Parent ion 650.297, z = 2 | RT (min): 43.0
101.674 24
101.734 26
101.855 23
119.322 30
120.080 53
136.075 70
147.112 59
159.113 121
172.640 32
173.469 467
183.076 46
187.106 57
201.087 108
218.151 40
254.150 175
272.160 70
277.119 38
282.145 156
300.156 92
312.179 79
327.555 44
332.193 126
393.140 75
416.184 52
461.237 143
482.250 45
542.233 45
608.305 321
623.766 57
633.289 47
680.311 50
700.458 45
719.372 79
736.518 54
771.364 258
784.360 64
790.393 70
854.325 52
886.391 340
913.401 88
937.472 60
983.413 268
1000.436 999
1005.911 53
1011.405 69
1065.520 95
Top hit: (ac)-ASVNDYFENAK
Reliability: 0.99
Formula: C57H82N14O21
Share of listed intensity explained: 64%
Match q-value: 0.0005
Protein: Glucose 1-dehydrogenase (SJAG_02010, B6JZH0)
Residues: 2-12
Stretches of unproven order: A1-S2
What each peak is:
immonium F	120.080
immonium Y	136.075
y1	147.112
internal-SV-CO	159.113
b2-H2O	183.076
internal-SV	187.106
b2	201.087
y2	218.151
a3	272.160
internal-FE	277.119
b3-H2O	282.145
b3	300.156
y3	332.193
internal-NDY	393.140
y4	461.237
y5	608.305
y6	771.364
y7	886.391
y8-NH3	983.413
y8	1000.436

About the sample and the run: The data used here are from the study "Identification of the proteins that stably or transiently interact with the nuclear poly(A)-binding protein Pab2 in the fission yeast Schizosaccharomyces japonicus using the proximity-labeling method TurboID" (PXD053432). Species of origin: Schizosaccharomyces japonicus. Sample details: material: vegetative cells; genotype: parental strain (untagged); treatment: no bait (parental control); extract: streptavidin enrichment of biotinylated proteins. Digestion was done with trypsin. For these measurements the instrument was Orbitrap Fusion and fragmentation was done by HCD.